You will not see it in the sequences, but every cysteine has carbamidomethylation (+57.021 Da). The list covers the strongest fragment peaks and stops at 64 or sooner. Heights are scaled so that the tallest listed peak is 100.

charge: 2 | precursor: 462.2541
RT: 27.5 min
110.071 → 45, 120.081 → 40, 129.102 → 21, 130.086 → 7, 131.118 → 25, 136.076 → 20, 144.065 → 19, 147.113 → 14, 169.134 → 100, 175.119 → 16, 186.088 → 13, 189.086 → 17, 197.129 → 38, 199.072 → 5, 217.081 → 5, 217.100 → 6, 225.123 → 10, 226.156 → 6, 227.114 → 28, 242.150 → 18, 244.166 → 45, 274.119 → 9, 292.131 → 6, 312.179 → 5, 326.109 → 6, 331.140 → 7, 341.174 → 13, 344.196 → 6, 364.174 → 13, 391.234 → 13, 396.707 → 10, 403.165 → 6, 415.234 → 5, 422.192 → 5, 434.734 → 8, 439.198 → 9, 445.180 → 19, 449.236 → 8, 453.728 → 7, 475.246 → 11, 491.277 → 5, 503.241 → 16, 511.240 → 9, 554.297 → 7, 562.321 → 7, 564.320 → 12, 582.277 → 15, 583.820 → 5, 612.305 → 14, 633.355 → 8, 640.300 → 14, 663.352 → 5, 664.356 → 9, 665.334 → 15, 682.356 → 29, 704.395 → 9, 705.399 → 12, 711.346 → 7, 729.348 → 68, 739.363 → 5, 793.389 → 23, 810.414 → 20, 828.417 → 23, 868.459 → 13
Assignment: LQQYFPK
Assignment confidence: 99%
Alternative assignments: none
Mods: none; Elemental formula: C45H66N10O11; Calculated monoisotopic mass: 922.4913 Da; Intensity explained: 29%; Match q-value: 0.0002; Protein match: Ubiquitin carboxyl-terminal hydrolase 48 (Usp48, Q3V0C5); Residues: 674-680; Neutral mass: 922.494 Da; Stretches of unproven order: none
Fragment matches: 244.166: y2, 120.081: imm. F, 682.356: y5, 793.389: y6-NH3, 129.102: y1-H2O, 136.076: imm. Y, 810.414: y6, 242.150: b2, 665.334: y5-NH3, 147.113: y1, 391.234: y3, 225.123: b2-NH3, 439.198: internal QYF, 130.086: y1-NH3, 554.297: y4, 226.156: y2-H2O
Probably co-isolated: DTGQLYAALHHR [z=3] - 175.119: y1, 217.081: b2, 312.179: y2, 449.236: y3, 562.321: y4, 633.355: y5, 704.395: y6

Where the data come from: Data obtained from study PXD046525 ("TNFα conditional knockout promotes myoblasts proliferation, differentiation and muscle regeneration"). Sample origin: Mus musculus. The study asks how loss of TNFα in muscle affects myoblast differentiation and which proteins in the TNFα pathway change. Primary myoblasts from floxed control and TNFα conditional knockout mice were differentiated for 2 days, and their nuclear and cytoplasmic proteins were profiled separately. Sample details: material: primary myoblasts; genotype: floxed control (Tnf flox); time: 2 days differentiation; extract: nuclear protein fraction. Enzyme used for proteolysis: trypsin. Instrument used: Orbitrap Exploris 480. Fragmentation used: HCD.